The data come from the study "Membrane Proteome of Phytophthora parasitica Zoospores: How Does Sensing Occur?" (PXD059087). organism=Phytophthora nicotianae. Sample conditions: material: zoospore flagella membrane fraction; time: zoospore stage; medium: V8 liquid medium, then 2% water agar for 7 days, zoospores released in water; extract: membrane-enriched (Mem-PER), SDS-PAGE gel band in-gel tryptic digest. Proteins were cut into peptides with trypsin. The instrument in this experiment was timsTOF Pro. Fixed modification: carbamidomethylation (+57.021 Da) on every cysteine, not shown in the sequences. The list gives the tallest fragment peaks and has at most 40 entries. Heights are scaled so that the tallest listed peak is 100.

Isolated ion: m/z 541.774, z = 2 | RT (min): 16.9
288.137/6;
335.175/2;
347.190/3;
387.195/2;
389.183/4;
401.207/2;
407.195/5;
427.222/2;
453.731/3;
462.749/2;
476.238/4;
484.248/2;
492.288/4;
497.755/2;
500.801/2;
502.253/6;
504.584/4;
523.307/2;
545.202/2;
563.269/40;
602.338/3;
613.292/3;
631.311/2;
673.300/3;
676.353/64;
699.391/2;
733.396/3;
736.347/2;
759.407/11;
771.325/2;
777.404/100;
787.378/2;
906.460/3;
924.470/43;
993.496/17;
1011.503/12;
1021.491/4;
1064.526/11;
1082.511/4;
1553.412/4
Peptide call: ASFTLSEAEK
Chance of being right: 0.99
Next best: none close
Bond coverage: 7 of 9
Neutral mass: 1081.533 Da
Stretches of unproven order: A8-K10
Peak annotations: y3 = 347.190 | y4 = 476.238 | y5 = 563.269 | y6 = 676.353 | y7 = 777.404 | y8 = 924.470 | y9 = 1011.503 | b4 = 407.195 | b7 = 736.347 | y8-18 = 906.460 | y8-18(2+) = 453.731 | y9-18 = 993.496 | b3-18 = 288.137 | b4-18 = 389.183 | LSEA internal = 401.207